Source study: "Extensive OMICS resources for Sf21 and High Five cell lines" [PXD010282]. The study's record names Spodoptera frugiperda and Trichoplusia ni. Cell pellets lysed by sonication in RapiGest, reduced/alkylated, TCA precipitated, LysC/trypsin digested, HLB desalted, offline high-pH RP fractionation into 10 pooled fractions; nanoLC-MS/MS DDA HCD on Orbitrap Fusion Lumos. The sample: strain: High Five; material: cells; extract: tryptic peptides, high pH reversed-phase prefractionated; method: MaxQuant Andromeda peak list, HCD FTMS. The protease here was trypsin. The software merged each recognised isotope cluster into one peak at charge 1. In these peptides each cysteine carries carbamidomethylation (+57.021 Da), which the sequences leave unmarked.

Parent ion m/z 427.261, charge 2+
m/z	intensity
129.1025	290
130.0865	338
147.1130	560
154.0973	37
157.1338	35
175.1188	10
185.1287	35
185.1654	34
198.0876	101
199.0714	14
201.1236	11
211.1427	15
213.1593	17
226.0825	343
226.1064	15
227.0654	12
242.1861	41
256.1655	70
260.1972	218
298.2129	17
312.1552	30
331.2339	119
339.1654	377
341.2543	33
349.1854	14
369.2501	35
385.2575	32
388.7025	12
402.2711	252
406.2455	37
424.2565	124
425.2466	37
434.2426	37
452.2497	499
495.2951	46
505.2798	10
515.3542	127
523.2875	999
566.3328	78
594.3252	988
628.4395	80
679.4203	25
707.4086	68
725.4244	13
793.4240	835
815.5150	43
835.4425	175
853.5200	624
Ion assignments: 147.1130 y1, 260.1972 y2, 331.2339 y3, 402.2711 y4, 515.3542 y5, 628.4395 y6, 226.0825 b2, 339.1654 b3, 452.2497 b4, 523.2875 b5, 594.3252 b6, 707.4086 b7, 129.1025 y1-H2O, 130.0865 y1-NH3, 242.1861 y2-H2O, 434.2426 b4-H2O, 505.2798 b5-H2O, 198.0876 a2, 424.2565 a4, 495.2951 a5, 566.3328 a6, 853.5200 parent, 157.1338 int(LA-CO), 185.1287 int(LA), 256.1655 int(LAA), 298.2129 int(LLA), 369.2501 int(LLAA)
Best match: QD[-18.0106]LLAALK
Est. probability: 0.90
Calculated monoisotopic mass: 852.5069 Da; Explained intensity: 82%; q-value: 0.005; Order not fixed by the main ion series: Q1-D2